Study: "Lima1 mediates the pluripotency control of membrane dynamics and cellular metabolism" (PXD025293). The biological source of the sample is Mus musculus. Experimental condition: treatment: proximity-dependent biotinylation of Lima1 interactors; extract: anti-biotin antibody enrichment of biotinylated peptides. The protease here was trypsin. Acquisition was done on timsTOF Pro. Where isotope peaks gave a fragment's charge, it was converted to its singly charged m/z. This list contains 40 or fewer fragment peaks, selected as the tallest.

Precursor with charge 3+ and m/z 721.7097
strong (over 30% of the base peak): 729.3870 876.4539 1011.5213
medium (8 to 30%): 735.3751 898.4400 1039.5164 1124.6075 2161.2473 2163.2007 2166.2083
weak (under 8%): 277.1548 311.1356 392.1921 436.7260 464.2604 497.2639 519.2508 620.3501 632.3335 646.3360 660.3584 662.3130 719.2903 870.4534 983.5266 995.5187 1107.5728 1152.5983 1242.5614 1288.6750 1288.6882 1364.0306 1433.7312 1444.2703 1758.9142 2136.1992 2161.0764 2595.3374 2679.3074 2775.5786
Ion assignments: 519.2508 (y4); 632.3335 (y5); 729.3870 (y6); 876.4539 (y7); 1039.5164 (y8); 1152.5983 (y9); 464.2604 (b4); 620.3501 (b6); 735.3751 (b7); 898.4400 (b8); 1011.5213 (b9); 1124.6075 (b10); 497.2639 (b9-H2O(2+)); 1107.5728 (b10-NH3); 983.5266 (a9); 277.1548 (int YL); 311.1356 (int YF)
Leading candidate: IHVNGVDYLIYFPITQDR, 99%
Calculated monoisotopic mass: 2162.1160 Da; Precursor mass error: -4.0 ppm; Intensity explained: 77%; Backbone bonds with an ion: 10 of 17; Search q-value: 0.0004; From protein: Small ribosomal subunit protein uS9m (Mrps9, Q9D7N3); Taxon: Mus musculus; Stretches of unproven order: I1-N4, G5-V6, T15-R18